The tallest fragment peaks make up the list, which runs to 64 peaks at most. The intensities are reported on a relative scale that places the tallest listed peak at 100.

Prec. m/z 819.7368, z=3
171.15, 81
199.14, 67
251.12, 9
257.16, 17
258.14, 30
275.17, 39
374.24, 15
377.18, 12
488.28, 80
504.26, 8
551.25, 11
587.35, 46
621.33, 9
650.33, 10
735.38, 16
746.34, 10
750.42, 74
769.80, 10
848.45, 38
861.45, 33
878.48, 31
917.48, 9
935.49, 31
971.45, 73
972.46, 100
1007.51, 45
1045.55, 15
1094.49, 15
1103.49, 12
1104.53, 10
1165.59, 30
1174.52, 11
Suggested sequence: VVVGEHNLSQNDGTEQYVNVQK
Estimated probability: 0.99
Mods: none
Calculated monoisotopic mass: 2456.1932 Da
Error: -1.9 ppm
Cleavages seen: 13 of 21
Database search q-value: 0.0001
Assignments: 171.15: a2, 199.14: b2, 257.16: y2-H2O, 258.14: y2-NH3, 275.17: y2, 374.24: y3, 377.18: internal-YVN, 488.28: y4, 504.26: y8 2+, 587.35: y5, 621.33: b6, 735.38: b7, 750.42: y6, 848.45: b8, 861.45: y7-NH3, 878.48: y7, 917.48: b9-H2O, 935.49: b9, 1007.51: y8, 1045.55: b10-H2O, 1165.59: y10

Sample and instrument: Digestion protease: trypsin. Note that the instrument was Q Exactive Plus.